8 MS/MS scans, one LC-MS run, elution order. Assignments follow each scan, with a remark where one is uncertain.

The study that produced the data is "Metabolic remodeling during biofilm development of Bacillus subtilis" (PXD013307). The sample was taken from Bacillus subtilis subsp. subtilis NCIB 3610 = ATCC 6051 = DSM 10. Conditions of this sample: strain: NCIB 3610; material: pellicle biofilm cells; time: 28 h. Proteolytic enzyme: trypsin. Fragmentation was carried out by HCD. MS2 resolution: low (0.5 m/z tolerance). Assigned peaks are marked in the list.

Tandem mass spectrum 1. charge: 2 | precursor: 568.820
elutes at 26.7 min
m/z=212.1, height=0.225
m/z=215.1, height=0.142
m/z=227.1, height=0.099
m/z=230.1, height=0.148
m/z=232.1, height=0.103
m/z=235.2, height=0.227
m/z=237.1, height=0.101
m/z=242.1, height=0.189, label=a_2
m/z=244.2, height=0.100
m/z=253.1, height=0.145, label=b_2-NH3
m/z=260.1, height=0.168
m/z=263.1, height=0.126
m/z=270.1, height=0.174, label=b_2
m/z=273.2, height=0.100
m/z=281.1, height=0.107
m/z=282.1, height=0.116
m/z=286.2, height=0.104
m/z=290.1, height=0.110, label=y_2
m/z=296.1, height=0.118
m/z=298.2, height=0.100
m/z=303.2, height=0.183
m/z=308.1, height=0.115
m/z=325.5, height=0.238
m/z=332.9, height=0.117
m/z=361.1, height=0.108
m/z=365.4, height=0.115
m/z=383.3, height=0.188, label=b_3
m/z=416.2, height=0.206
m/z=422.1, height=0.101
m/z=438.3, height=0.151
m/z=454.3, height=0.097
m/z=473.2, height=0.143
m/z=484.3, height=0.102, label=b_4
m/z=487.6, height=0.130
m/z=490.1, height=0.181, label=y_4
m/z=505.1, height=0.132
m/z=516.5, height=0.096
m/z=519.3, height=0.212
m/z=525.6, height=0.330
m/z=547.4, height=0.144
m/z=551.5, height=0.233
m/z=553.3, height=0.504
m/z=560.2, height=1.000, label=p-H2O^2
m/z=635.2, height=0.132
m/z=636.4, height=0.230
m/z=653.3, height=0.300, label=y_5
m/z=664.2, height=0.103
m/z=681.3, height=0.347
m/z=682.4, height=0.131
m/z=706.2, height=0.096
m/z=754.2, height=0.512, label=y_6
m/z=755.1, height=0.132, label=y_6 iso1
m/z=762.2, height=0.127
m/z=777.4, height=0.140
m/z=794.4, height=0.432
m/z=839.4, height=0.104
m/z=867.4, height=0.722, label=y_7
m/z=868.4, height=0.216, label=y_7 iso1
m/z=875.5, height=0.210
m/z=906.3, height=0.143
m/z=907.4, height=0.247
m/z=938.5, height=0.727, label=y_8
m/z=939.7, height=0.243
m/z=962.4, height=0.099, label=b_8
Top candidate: K[Butyryl]ALTYSLDR
Reliability: 0.90
Also possible: n/a
Bonds covered: 7 of 8

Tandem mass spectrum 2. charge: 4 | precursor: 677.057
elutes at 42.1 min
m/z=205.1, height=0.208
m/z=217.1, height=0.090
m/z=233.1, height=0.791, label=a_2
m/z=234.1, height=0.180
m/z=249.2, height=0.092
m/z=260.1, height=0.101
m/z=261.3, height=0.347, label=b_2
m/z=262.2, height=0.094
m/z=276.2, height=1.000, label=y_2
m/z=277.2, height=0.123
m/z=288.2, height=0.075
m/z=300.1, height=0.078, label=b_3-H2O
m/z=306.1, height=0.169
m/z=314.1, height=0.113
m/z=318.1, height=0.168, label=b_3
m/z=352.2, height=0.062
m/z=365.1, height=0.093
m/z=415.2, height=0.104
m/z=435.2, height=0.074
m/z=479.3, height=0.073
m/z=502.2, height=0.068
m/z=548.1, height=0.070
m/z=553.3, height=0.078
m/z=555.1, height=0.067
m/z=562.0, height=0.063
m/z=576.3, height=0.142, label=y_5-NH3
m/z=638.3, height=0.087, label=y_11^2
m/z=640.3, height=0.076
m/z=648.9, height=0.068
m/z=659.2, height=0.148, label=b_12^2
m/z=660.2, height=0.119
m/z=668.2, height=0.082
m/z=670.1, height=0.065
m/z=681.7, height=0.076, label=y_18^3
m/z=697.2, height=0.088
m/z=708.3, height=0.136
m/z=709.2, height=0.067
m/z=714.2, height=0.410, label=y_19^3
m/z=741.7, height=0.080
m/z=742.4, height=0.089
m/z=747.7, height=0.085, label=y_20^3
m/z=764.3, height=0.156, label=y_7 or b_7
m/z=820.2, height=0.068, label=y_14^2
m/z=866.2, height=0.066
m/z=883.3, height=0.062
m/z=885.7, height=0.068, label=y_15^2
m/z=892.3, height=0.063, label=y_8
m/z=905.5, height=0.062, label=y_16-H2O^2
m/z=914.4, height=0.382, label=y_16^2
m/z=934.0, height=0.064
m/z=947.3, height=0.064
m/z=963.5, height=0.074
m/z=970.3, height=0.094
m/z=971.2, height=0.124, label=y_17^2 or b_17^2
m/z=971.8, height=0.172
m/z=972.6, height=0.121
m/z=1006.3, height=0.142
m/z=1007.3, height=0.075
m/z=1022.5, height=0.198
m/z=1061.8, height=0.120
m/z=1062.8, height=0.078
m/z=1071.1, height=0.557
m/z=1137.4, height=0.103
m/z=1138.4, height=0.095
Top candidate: IFGFTPTNGMHNIHMN[Deamidated]QGNAMDTR
Reliability: 0.50
Also possible: IFGFTPTNGMHNIHMNQ[Deamidated]GNAMDTR (0.10); IFGFTPTNGMHNIHMNQGN[Deamidated]AMDTR (0.10); IFGFTPTNGMHN[Deamidated]IHMNQGNAMDTR (0.05)
Positional isomers that this scan does not fully resolve.

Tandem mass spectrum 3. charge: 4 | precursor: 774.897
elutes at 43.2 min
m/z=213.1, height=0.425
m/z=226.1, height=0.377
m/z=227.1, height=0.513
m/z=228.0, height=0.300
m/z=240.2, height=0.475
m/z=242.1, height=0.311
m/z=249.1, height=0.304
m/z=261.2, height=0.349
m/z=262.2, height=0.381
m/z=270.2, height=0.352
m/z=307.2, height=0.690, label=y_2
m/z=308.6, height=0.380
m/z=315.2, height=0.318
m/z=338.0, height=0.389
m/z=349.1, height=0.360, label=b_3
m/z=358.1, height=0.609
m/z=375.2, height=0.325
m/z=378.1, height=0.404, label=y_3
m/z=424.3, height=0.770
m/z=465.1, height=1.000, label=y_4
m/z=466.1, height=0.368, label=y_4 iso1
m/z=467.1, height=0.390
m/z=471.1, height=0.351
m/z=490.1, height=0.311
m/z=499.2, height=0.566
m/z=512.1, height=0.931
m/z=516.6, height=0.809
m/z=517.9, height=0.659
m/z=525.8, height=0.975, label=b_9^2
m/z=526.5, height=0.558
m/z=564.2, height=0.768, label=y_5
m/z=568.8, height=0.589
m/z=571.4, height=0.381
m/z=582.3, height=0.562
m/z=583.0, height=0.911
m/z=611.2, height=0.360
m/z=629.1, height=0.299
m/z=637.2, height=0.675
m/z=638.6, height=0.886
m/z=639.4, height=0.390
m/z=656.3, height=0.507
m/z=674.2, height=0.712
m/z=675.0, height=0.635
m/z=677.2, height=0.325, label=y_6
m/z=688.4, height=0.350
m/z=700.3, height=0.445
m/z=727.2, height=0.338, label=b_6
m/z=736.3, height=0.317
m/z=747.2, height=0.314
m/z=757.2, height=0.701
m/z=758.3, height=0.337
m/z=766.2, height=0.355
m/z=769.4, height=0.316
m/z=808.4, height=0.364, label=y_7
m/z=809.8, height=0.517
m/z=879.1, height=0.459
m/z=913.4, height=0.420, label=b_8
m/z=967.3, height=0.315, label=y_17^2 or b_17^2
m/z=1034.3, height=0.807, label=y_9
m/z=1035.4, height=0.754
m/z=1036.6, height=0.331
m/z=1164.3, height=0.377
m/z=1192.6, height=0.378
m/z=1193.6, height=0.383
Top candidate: GQYLHQVSHILALQSEKEPEMLVSAC[Carbamidomethyl]K isolated at M+1
Reliability: 0.95
Also possible: n/a
Bonds covered: 11 of 26

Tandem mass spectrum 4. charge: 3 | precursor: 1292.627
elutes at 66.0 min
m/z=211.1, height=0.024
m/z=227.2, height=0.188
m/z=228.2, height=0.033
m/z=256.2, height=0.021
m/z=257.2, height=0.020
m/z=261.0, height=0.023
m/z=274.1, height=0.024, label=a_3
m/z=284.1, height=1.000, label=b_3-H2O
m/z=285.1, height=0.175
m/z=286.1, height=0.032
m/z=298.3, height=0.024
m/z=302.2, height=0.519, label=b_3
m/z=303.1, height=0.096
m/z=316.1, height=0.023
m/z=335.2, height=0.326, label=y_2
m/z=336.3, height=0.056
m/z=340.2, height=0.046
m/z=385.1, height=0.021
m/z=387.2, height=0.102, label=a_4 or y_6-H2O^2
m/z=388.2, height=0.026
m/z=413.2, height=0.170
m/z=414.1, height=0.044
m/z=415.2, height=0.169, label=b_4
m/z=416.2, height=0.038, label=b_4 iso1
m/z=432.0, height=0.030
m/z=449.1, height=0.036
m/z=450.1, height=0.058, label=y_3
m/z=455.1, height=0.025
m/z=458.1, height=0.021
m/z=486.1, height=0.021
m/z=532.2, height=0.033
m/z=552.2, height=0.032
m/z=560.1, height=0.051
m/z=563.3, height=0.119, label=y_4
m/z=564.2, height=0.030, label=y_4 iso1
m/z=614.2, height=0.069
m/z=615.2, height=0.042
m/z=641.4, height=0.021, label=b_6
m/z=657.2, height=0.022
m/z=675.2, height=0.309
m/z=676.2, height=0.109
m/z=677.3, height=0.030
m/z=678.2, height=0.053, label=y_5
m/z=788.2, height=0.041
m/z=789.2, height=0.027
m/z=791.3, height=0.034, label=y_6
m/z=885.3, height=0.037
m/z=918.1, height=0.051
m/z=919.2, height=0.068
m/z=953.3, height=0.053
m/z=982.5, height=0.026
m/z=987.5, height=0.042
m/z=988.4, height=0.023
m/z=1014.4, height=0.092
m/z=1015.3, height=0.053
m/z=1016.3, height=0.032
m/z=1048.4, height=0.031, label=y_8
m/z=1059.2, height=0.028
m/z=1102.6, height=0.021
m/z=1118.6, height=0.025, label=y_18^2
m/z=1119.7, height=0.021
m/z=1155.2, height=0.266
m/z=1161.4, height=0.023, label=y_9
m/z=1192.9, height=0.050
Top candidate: STIIPEWFDPIEPDSWKPYIN[Deamidated]GQIEQIDIDC[Carbamidomethyl]R
Reliability: 0.35
Also possible: n/a

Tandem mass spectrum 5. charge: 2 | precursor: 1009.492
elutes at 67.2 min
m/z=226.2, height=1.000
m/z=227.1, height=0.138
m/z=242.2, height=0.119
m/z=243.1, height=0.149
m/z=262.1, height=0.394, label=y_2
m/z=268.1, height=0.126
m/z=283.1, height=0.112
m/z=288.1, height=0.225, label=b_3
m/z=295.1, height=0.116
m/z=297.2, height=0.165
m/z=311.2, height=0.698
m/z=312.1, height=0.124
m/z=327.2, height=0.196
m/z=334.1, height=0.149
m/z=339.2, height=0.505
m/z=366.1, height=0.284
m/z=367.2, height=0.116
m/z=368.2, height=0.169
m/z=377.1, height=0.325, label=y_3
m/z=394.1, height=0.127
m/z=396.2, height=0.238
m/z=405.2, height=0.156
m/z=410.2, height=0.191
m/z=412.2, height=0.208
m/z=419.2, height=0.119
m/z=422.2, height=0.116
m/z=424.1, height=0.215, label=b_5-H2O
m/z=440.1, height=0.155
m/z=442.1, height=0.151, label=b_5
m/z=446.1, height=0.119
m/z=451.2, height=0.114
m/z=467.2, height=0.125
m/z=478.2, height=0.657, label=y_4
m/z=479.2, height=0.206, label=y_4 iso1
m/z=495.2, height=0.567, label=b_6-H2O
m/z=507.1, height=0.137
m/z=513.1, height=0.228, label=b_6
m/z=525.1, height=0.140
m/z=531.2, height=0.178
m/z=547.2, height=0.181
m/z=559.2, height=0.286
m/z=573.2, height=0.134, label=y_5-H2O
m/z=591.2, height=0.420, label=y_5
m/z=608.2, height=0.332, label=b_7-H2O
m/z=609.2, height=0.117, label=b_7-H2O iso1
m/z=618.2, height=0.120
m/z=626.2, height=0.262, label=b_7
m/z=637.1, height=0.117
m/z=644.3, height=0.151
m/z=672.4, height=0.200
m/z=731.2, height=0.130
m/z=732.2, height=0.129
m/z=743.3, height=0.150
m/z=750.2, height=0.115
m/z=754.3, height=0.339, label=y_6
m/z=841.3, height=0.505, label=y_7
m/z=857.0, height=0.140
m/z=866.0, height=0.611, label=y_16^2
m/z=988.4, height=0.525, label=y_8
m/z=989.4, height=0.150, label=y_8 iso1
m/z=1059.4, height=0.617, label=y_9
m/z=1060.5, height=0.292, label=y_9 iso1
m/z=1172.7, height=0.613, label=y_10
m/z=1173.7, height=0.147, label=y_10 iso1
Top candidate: ADTPGAIGYLAFSYLTDDK
Reliability: 0.99
Also possible: n/a
Bonds covered: 13 of 18

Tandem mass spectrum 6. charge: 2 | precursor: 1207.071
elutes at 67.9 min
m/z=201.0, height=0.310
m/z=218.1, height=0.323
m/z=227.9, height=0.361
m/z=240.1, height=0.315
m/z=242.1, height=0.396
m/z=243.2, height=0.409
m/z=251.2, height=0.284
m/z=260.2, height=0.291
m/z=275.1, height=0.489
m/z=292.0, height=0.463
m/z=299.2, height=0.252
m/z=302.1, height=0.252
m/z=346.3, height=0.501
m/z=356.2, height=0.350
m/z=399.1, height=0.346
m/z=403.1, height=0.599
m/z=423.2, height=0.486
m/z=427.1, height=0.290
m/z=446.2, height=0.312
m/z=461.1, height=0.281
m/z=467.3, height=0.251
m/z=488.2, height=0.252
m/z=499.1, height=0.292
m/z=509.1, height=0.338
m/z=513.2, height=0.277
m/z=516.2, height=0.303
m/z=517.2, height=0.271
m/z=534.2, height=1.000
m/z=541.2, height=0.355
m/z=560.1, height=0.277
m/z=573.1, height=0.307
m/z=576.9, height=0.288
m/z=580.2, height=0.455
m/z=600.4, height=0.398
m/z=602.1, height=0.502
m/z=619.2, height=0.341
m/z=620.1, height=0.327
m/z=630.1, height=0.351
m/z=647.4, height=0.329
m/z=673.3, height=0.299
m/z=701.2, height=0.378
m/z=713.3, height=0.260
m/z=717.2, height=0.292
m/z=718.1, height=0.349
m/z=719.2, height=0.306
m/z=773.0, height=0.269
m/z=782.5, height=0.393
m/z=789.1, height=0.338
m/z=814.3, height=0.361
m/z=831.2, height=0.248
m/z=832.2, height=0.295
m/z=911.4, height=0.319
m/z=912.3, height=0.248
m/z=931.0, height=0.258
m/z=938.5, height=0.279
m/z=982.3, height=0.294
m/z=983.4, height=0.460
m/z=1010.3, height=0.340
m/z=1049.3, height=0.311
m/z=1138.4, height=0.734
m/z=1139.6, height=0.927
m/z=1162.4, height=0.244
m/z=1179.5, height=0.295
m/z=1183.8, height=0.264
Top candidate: not identified

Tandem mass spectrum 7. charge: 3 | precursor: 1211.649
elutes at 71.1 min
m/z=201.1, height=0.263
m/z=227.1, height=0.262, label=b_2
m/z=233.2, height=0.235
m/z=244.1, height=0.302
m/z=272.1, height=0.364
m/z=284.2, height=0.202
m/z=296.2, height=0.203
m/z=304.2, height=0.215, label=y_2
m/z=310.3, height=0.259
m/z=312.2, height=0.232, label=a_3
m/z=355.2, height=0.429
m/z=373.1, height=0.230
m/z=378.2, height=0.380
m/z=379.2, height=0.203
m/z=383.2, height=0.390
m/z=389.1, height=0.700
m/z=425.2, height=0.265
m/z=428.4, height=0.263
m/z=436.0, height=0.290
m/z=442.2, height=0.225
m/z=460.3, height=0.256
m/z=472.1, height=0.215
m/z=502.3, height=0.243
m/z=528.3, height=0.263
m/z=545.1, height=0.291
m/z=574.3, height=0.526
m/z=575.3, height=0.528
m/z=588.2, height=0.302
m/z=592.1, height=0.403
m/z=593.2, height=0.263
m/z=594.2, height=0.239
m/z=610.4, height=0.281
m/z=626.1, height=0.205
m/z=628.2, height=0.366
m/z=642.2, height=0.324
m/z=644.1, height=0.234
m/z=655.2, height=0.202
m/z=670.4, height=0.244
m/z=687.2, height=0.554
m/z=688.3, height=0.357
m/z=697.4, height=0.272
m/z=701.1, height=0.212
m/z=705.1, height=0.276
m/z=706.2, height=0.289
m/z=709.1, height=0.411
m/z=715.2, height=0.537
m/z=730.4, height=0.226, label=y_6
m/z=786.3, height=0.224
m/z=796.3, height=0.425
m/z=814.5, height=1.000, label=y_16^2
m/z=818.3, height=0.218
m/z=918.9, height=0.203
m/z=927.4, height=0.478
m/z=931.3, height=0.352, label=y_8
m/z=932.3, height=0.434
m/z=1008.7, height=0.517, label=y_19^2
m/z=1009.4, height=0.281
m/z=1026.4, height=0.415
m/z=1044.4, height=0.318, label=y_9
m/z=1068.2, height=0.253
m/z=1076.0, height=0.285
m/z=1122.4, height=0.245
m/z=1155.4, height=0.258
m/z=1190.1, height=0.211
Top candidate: IIIGVPLYGYDWIIPYQPGTVASAISNQNAIER isolated at M+1
Reliability: 0.80
Also possible: n/a

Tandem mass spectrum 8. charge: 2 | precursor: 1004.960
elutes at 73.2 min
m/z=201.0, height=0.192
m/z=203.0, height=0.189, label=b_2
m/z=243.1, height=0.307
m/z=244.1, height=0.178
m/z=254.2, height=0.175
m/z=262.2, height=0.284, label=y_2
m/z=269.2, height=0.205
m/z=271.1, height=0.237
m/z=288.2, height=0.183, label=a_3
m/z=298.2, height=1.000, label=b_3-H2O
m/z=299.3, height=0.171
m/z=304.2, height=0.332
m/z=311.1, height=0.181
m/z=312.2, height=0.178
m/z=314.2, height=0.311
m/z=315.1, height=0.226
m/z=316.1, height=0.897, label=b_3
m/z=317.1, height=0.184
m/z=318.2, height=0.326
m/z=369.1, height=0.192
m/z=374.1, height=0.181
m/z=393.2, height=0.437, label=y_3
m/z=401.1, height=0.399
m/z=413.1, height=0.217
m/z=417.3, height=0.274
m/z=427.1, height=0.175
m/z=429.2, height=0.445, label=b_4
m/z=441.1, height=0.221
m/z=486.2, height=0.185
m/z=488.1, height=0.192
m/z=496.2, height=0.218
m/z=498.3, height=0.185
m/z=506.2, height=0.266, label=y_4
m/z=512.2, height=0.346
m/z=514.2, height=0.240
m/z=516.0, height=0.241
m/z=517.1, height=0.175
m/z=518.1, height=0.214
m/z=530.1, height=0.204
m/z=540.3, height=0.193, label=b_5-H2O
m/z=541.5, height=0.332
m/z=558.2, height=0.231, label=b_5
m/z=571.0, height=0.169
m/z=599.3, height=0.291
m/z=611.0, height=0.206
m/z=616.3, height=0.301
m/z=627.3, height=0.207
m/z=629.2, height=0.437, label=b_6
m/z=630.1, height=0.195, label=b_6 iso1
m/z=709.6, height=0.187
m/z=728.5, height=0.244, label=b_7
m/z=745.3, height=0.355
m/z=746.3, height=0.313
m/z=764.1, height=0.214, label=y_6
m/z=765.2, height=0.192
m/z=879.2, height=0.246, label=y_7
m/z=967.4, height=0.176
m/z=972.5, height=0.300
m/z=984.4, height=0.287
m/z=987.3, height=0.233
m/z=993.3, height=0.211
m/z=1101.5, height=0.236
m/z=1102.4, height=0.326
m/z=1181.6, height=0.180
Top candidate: N[Deamidated]SLIEAVC[Carbamidomethyl]ELDEELMDK
Reliability: 0.98
Also possible: n/a
Bonds covered: 11 of 16